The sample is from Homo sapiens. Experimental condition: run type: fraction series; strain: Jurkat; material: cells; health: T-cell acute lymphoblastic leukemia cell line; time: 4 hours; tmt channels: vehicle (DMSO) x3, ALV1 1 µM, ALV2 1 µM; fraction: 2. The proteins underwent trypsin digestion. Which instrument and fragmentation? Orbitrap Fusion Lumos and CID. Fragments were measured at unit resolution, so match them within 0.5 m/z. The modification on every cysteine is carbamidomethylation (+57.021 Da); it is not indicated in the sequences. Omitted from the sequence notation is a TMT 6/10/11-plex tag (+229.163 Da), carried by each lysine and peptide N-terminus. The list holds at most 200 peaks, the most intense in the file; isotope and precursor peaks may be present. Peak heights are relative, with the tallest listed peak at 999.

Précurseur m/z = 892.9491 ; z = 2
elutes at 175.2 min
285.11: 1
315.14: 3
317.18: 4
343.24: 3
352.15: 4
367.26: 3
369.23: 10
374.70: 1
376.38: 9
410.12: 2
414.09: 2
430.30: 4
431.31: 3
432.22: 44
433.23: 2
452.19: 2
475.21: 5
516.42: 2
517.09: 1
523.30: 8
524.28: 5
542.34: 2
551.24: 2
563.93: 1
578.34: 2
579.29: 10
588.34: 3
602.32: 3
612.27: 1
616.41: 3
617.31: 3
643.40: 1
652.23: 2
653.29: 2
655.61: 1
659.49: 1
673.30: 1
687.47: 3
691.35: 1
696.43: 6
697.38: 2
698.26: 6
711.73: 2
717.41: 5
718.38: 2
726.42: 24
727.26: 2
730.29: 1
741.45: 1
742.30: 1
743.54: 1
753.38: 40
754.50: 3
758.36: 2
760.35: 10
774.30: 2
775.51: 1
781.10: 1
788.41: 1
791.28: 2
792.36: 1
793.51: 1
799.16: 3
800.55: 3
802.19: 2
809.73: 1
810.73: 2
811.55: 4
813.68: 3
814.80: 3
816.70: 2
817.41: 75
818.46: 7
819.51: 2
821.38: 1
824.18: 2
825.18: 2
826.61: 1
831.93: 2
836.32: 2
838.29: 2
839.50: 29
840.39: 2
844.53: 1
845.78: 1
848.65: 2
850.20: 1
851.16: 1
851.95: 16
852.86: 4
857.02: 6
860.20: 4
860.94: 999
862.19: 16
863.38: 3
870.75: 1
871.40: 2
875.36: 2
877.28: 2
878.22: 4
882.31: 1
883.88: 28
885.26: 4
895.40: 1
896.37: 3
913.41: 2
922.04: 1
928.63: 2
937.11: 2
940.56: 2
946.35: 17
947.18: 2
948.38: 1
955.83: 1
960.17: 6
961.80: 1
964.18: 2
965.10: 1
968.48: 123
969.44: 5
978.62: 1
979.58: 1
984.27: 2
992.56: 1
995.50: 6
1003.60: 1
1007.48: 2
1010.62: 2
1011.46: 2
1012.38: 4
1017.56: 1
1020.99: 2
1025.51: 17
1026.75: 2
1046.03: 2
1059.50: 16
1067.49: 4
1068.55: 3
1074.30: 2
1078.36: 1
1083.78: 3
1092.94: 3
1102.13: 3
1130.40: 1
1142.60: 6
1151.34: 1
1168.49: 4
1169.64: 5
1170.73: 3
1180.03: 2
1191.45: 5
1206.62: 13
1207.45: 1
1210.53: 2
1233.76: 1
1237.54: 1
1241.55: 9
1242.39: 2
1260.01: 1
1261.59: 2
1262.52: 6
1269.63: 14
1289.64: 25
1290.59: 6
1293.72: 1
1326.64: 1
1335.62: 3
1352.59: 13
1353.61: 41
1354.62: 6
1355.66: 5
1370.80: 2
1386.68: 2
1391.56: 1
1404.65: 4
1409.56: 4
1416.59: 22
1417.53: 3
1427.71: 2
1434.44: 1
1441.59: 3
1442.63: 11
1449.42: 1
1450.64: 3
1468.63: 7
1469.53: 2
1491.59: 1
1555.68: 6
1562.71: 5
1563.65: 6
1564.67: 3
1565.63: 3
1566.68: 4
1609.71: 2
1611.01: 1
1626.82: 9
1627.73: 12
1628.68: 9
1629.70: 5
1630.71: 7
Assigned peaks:
817.41	y_7
1353.61	y_11
432.22	b_2
726.42	b_4
839.50	b_5
968.48	b_6
1416.59	b_10
883.88	precursor-H2O²⁺
433.23	b_2 isotope
727.26	b_4 isotope
818.46	y_7 isotope
840.39	b_5 isotope
969.44	b_6 isotope
1354.62	y_11 isotope
1417.53	b_10 isotope
Assignment: SDFFLEGPFM(ox)PPR (firm, 99%)
Modified residues: oxidation on M10 | Error: +1.7 ppm | Bond coverage: 5 of 12 | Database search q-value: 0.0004 | Protein's organism: Homo sapiens | Observed mass: 1783.884 Da